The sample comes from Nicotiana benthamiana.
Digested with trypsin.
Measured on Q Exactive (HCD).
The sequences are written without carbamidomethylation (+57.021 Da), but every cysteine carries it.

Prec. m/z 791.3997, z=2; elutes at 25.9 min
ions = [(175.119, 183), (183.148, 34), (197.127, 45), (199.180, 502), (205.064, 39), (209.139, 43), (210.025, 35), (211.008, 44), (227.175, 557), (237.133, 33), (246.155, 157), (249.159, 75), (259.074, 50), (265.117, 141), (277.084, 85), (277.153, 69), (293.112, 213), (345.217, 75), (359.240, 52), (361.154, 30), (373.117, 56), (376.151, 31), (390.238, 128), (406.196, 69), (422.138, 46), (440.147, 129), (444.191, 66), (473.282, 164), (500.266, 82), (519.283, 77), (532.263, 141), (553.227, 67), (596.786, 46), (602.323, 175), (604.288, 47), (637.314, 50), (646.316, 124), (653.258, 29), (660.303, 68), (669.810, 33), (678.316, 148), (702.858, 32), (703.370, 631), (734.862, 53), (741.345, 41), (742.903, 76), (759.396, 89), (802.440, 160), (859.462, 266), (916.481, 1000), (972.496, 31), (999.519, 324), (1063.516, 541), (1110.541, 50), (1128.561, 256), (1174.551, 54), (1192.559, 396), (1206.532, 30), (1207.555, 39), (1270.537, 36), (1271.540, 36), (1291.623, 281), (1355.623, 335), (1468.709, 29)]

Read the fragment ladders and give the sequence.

Precursor m/z = 791.3997, charge = 2+, neutral mass = 1580.785 Da.

y ions in order from the C-terminus, measured from water plus a proton (19.018):
y1 175.119: +156.101 = R
y2 246.155: +71.036 = A
y3 359.240: +113.085 = L/I
y4 473.282: +114.042 = N
y5 602.323: +129.041 = E
y6 703.370: +101.047 = T
y7 802.440: +99.070 = V
y8 859.462: +57.022 = G
y9 916.481: +57.019 = G
y10 1063.516: +147.035 = M(+15.99)
y11 1192.559: +129.043 = E
y12 1355.623: +163.064 = Y
y13 1468.709: +113.086 = L/I
Whole peptide (MH+) minus the last y ion: 113.08 = L/I

b series, reading in from the N-terminus, initial value a proton (1.007):
b2 227.175: +226.168 = maybe L/I + L/I
b3 390.238: +163.063 = Y
b4 519.283: +129.045 = E

Assigned peptide ILYEM[+15.9949]GGVTENIAR, theoretical mass 1580.787 Da. Caveat: nothing in these steps tells L from I.

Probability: 99%
Peaks accounted for: y9 = 916.481, y6 = 703.370, b2 = 227.175, y10 = 1063.516, a2 = 199.180, y11 = 1192.559, y12 = 1355.623, y10-CH4SO = 999.519, y12-CH4SO = 1291.623, y8 = 859.462, y11-CH4SO = 1128.561, internal-YE = 293.112, y1 = 175.119, y5 = 602.323, y4 = 473.282, y7 = 802.440, y2 = 246.155, y12²⁺ = 678.316, y10²⁺ = 532.263, internal-YE-CO = 265.117, internal-YEM[+15.9949] = 440.147, b3 = 390.238, y12-CH4SO²⁺ = 646.316, precursor-CH4SO²⁺ = 759.396, internal-EM[+15.9949] = 277.084, y10-CH4SO²⁺ = 500.266, b4 = 519.283, internal-LY-CO = 249.159, internal-LYE = 406.196, internal-LY = 277.153, internal-LYEM[+15.9949] = 553.227, y11-H2O = 1174.551, y13²⁺ = 734.862, y3 = 359.240, internal-EM[+15.9949]-H2O = 259.074, internal-YEM[+15.9949]-H2O = 422.138, y11²⁺ = 596.786, internal-M[+15.9949]G = 205.064, y13-CH4SO²⁺ = 702.858, b11-NH3 = 1206.532, internal-M[+15.9949]GGV = 361.154, y13 = 1468.709